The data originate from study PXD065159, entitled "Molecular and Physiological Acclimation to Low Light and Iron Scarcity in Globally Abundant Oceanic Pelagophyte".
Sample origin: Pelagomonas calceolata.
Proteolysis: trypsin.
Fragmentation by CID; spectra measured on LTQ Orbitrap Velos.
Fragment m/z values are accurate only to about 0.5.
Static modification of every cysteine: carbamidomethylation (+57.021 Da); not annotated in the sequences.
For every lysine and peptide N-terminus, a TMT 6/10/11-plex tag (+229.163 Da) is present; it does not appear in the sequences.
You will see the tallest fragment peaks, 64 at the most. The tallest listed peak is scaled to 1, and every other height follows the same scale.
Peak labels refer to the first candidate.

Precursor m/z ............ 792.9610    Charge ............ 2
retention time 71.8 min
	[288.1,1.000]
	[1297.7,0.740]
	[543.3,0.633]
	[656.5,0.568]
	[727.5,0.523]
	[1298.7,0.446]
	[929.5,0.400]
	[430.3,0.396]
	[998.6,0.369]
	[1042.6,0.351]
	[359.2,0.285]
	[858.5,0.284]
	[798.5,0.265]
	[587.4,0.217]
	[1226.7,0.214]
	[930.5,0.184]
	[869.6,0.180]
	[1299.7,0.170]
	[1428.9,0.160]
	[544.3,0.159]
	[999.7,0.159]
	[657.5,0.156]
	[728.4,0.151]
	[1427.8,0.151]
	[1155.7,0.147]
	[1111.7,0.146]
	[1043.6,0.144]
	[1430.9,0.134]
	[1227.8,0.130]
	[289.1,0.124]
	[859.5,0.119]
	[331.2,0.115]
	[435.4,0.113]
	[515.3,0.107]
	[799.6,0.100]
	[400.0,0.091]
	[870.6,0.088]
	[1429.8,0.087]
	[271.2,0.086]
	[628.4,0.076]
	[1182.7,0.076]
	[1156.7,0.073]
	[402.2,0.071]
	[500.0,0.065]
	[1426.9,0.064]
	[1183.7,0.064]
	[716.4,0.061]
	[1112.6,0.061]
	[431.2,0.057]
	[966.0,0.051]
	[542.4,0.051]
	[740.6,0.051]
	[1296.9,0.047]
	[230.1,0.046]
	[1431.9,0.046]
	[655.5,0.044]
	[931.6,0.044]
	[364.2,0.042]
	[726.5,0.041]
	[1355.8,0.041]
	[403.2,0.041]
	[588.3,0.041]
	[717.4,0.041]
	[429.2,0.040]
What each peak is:
288.1  y2 +LR
403.2  y3 +D
587.4  y5 +LA
716.4  y6 +E
858.5  y8 +AA
929.5  y9 +A
1042.6  y10 +L
1155.7  y11 +L
1226.7  y12 +A
359.2  b1 +E
430.3  b2 +A
543.3  b3 +L
656.5  b4 +L
727.5  b5 +A
798.5  b6 +A
869.6  b7 +A
998.6  b8 +E
1111.7  b9 +L
1182.7  b10 +A
1297.7  b11 +D
271.2  y2-17
331.2  a1
402.2  a2
515.3  a3
628.4  a4
431.2  b2 isotope
544.3  b3 isotope
588.3  y5 isotope
657.5  b4 isotope
728.4  b5 isotope
799.6  b6 isotope
859.5  y8 isotope
870.6  b7 isotope
930.5  y9 isotope
999.7  b8 isotope
1043.6  y10 isotope
1112.6  b9 isotope
1156.7  y11 isotope
1183.7  b10 isotope
1227.8  y12 isotope
1298.7  b11 isotope
Best match: EALLAAAELADLR
Assignment confidence: 0.99
Alternative assignments: -
Modified residues: only the fixed ones; Elemental formula: C67[13C]4H122N17[15N]O22; Precursor mass error: -0.7 ppm; Explained intensity: 84%; Backbone bonds with an ion: 11 of 12; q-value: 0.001; Precursor neutral mass: 1583.907 Da